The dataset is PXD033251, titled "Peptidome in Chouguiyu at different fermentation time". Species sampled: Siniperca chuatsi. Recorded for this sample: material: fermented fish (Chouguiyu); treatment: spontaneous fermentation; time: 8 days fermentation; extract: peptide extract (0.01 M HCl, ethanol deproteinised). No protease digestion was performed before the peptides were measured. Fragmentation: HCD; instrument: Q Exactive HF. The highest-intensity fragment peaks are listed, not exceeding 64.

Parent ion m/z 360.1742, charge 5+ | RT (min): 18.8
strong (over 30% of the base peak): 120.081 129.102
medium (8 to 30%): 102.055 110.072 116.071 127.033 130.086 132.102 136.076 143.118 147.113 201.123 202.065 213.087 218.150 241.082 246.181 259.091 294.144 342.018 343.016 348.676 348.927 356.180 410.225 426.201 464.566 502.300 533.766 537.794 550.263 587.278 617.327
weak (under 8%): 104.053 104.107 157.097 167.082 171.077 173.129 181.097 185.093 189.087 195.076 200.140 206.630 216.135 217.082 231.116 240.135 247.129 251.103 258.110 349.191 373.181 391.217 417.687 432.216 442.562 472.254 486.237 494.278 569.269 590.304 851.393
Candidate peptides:
1. EEFPDLSKHNNHMAK (prob. 99%)
Mods: none
Chemical formula: C77H117N23O25S
Monoisotopic mass: 1795.8312 Da
Error: +1.9 ppm
From protein: creatine kinase (C7ASM1)
Observed mass: 1795.835 Da
Matched peaks: y_1 (147.113), y_2 (218.150), y_3 (349.191), y_7 (851.393), y_7(2+) (426.201), y_9(2+) (533.766), y_9(3+) (356.180), y_10(2+) (590.304), y_11(3+) (432.216), y_12(3+) (464.566), b_2 (259.091), y_1-18 (129.102), y_1-17 (130.086), y_2-18 (200.140), y_2-17 (201.123), y_7-17(2+) (417.687), b_2-18 (241.082), a_1 (102.055), M immonium (104.053), H immonium (110.072), F immonium (120.081)